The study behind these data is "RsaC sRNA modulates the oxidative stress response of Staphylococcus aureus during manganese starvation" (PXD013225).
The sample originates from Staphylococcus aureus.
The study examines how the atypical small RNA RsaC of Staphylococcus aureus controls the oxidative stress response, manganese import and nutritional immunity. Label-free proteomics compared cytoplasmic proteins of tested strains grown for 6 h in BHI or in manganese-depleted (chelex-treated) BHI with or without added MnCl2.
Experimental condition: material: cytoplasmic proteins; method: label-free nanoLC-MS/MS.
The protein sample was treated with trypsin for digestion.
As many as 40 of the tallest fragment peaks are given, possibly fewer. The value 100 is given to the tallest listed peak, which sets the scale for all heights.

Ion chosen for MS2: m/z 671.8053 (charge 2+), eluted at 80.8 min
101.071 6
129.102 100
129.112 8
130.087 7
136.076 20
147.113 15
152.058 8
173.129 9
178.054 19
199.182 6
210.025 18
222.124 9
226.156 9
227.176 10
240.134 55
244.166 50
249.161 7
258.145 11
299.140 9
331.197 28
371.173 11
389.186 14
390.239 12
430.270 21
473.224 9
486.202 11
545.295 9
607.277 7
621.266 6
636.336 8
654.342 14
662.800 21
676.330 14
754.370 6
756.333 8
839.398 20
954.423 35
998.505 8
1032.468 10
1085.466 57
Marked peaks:
147.11: y1 +K
244.17: y2 +P
331.20: y3 +S
430.27: y4 +V
545.30: y5 +D
676.33: y6 +M
839.40: y7 +Y
954.42: y8 +D
1085.47: y9 +M
258.15: b2 +EK
389.19: b3 +M
129.10: y1-18
130.09: y1-17
226.16: y2-18
240.13: b2-18
371.17: b3-18
486.20: b4-18
662.80: parent-18^2
136.08: immonium Y
Proposed sequence: EKMDYMDVSPK - very strong, 99%
Modified residues: none
Elemental formula: C57H91N13O20S2
Mass error: +1.2 ppm
Intensity explained: 72%
Bonds covered: 9 of 10
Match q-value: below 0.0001
Source protein: DNA-directed RNA polymerase subunit beta (rpoB, Q932F8)
Measured neutral mass: 1341.596 Da
Residues whose order the peaks leave open: E1-K2